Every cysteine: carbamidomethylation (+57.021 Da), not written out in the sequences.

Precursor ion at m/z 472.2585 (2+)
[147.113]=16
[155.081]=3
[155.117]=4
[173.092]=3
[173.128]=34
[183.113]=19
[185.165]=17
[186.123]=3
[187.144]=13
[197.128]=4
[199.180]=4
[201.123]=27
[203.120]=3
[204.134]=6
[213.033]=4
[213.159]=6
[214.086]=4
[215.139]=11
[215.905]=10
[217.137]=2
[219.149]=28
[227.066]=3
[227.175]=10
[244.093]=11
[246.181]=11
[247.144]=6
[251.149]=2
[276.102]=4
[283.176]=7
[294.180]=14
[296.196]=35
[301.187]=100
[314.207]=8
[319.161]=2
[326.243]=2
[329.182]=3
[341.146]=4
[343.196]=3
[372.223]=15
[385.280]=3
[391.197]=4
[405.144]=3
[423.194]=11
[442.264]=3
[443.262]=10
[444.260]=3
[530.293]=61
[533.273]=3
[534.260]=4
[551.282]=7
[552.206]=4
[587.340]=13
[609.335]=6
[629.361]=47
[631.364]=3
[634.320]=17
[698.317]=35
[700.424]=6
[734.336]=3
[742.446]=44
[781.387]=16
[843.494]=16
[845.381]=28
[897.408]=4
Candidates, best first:
1. DQLPETIK [90%]
Explained intensity: 6%
Bond coverage: 3 of 7
Protein match: tRNA methyltransferase 10 homolog C (TRMT10C, Q2KI45)
Protein positions: 165-172
Organism: Bos taurus
Order taken from the database: D1-Q2, P4-I7
Annotation:
147.113,y1+
587.340,y5+
700.424,y6+
244.093,b2+
227.066,b2-NH3+
329.182,a3+
Probably mixed in: VTLVSAAPGK/2 at m/z 471.78, with b2+ 201.123, y2+ 204.134, y3+ 301.187, b3+ 314.207, y4+ 372.223, y5+ 443.262, y6+ 530.293, y7+ 629.361, y8+ 742.446, y9+ 843.494

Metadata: organism=Bos taurus. The sample: material: testes parenchyma. Digestion of the proteins employed trypsin. Peptides were fragmented with HCD and the spectra were recorded on Q Exactive.